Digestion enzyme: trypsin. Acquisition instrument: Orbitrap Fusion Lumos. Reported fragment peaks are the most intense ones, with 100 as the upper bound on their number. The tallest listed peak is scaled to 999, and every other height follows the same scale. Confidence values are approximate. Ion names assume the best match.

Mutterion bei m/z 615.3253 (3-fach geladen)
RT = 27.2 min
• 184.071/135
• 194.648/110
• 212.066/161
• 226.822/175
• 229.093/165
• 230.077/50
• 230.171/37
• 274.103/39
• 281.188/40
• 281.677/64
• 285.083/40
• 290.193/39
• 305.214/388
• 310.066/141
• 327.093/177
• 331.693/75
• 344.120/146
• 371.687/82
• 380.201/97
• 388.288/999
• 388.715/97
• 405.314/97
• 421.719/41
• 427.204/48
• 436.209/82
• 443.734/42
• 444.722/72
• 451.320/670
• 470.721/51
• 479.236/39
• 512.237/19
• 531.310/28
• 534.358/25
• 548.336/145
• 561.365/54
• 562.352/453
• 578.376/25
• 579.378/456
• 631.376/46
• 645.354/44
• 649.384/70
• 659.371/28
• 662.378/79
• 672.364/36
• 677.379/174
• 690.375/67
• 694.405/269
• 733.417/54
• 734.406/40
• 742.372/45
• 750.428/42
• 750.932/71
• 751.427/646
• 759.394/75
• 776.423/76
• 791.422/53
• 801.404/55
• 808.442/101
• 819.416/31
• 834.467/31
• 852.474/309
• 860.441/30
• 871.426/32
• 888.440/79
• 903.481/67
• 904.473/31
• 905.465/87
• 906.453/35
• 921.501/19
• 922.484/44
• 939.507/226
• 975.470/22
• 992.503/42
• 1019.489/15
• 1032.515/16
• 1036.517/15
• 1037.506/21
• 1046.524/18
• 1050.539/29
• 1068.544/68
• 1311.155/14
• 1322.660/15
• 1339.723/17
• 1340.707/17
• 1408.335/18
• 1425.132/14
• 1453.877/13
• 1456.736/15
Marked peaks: 212.07 b2-NH3; 229.09 b2; 230.08 int ND; 274.10 int TGD; 281.68 y2-NH3^2+; 290.19 y2^2+; 305.21 whole tag; 327.09 b3-NH3; 344.12 b3; 380.20 b4-NH3^2+; 388.72 b4^2+; 444.72 b5-NH3^2+; 451.32 y1; 548.34 int DK[+304.2071]; 561.37 y2-H2O; 562.35 y2-NH3; 579.38 y2; 631.38 int K[+304.2071]ES-H2O; 649.38 int K[+304.2071]ES; 662.38 int NDK[+304.2071]; 677.38 y3-NH3; 694.41 y3; 733.42 y4-H2O; 734.41 y4-NH3; 750.43 int K[+304.2071]EST; 750.93 y8^2+; 751.43 y4; 759.39 b4-NH3; 776.42 b4; 791.42 int NDK[+304.2071]E; 808.44 y9^2+; 834.47 y5-H2O; 852.47 y5; 888.44 b5-NH3; 905.47 b5; 921.50 y6-H2O; 922.48 y6-NH3; 939.51 y6; 975.47 b6-NH3; 992.50 b6; 1050.54 y7-H2O; 1068.54 y7
Suggested sequence: NNDK[+304.2071]ESTGDQK[+304.2071], near certain, 99%
PTMs: a TMTpro tag on K4 and a TMTpro tag on K11; Elemental formula: C63[13C]14H128N18[15N]4O29; Calculated mass: 1842.9569 Da; Explained intensity: 66%; Bond coverage: 9 of 10; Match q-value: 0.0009; Source protein: Molybdopterin oxidoreductase, iron-sulfur binding subunit (hmoA, Q6MML9); Protein positions: 1012-1022; Organism: Bdellovibrio bacteriovorus; Measured neutral mass: 1842.954 Da